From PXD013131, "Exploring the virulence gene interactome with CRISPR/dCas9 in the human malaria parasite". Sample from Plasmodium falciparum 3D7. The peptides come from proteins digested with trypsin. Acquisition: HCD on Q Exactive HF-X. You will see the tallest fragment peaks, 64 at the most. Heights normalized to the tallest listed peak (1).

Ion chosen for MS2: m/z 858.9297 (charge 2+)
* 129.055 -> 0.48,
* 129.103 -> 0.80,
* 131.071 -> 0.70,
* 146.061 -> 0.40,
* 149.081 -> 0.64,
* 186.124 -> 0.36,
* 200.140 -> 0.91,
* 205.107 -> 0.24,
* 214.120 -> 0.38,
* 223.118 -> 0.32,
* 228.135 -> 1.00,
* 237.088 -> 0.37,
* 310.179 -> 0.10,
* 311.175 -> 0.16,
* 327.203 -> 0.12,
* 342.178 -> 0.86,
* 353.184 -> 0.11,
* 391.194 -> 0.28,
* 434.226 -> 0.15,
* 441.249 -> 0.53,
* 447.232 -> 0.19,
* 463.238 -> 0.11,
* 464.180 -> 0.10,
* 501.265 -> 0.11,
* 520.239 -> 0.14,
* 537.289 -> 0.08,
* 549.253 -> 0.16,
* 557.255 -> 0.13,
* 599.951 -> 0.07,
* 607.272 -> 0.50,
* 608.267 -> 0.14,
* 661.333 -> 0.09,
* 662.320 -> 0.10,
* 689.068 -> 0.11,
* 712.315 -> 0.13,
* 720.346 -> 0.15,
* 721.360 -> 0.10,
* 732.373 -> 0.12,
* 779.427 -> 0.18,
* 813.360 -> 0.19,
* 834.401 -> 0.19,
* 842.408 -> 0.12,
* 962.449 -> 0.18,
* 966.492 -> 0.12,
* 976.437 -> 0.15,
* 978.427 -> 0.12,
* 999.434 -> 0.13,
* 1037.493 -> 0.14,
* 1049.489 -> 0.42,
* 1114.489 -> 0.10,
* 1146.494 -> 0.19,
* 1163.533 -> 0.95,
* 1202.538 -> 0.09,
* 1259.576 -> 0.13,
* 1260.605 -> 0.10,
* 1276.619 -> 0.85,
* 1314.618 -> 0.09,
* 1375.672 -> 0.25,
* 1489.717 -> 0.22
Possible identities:
1) NINVLNSQNISESER: high
Monoisotopic mass: 1715.8438 Da | Explained intensity: 53% | Backbone bonds with an ion: 11 of 14 | From protein: DNA primase large subunit (PF3D7_0910900, C0H531) | Protein positions: 191-205 | Species: Plasmodium falciparum | Residues whose order the peaks leave open: N1-I2, S13-R15
What each peak is:
- y3, 391.194
- y4, 520.239
- y5, 607.272
- y6, 720.346
- y7, 834.401
- y8, 962.449
- y9, 1049.489
- y10, 1163.533
- y11, 1276.619
- y12, 1375.672
- y13, 1489.717
- b2, 228.135
- b3, 342.178
- b4, 441.249
- y10-NH3, 1146.494
- y11-NH3, 1259.576
- a2, 200.140
- int NV-CO, 186.124
- int NV, 214.120
- int INV, 327.203